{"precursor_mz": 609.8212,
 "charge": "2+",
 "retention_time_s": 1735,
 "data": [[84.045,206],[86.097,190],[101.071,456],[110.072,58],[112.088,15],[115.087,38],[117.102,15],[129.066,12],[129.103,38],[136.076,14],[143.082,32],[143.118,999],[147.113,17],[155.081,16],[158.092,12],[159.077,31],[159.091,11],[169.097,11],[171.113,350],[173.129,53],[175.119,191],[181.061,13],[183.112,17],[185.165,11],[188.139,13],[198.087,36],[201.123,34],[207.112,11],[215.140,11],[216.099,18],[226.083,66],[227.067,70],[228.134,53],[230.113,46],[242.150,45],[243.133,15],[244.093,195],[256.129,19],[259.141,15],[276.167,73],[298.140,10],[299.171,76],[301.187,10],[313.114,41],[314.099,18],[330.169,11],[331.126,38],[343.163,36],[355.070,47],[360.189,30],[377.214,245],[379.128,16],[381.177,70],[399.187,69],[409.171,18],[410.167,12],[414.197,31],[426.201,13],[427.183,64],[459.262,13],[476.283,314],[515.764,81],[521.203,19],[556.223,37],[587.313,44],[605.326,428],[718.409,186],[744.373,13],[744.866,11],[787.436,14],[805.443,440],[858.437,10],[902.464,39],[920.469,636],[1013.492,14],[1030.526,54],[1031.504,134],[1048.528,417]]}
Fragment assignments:
84.045  Imm-E-H2O
86.097  Imm-L/I
101.071  Imm-Q
112.088  Imm-R-NH3
143.118  a2
158.092  y1-NH3
171.113  b2
173.129  int. SL-CO
175.119  y1
183.112  int. SL-H2O
201.123  int. SL
215.140  int. LE-CO
216.099  int. QD-CO
228.134  int. VQ
243.133  int. LE
244.093  int. QD
259.141  y2-NH3
276.167  y2
299.171  b3
313.114  int. QDS-H2O
331.126  int. QDS
343.163  int. VQD
360.189  y3-NH3
377.214  y3
414.197  b4
459.262  y4-NH3
476.283  y4
515.764  y9-H2O^2
587.313  y5-H2O
605.326  y5
718.409  y6
787.436  y7-H2O
805.443  y7
902.464  y8-H2O
920.469  y8
1030.526  y9-H2O
1031.504  y9-NH3
1048.528  y9
Shortlist:
* AVQDSLEVTTR | 99%
Mods: none
Chemical formula: C50H87N15O20
Monoisotopic mass: 1217.6252 Da
Share of listed intensity explained: 85%
Bonds covered: 9 of 10
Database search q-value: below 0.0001
Protein: Alanine--tRNA ligase (alaS, A0AAJ5VE48)
Location: 626-636
Measured neutral mass: 1217.628 Da

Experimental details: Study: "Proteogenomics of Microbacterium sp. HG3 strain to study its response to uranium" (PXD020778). The sample was sourced from Microbacterium sp. Recorded for this sample: strain: HG3. The digestion used trypsin. The mass spectrometer used for acquisition was Q Exactive HF.